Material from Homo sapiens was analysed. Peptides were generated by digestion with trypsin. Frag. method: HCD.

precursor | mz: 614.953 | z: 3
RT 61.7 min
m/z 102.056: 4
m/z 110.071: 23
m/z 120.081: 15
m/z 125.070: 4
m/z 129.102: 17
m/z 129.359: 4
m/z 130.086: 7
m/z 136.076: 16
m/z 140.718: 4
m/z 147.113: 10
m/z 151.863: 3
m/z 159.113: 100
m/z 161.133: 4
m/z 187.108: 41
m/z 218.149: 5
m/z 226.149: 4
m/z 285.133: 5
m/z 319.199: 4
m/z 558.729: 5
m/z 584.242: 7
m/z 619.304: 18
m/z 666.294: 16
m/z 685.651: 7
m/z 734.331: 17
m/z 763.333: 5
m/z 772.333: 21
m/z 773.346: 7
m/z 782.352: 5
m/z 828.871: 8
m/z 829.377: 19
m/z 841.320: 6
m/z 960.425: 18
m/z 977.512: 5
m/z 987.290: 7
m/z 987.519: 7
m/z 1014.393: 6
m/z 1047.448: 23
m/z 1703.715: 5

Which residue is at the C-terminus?
K (lysine).

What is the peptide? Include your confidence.
SVLPDHFSPEN(deam)ANDTAK
Assignment confidence: 0.95

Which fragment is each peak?
102.056 imm(E)
110.071 imm(H)
120.081 imm(F)
129.102 y1-18
130.086 y1-17
147.113 y1
159.113 a2
187.108 b2
218.149 y2
285.133 int HF
319.199 y3
584.242 int PDHFS
619.304 y6
666.294 y12^2
734.331 y7
763.333 y14-18^2
772.333 y14^2
828.871 y15^2
960.425 y9
1047.448 y10

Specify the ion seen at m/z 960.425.
The ion y9 gives the peak at m/z 960.425; it corresponds to the last 9 residues (PENANDTAK), charge 1+.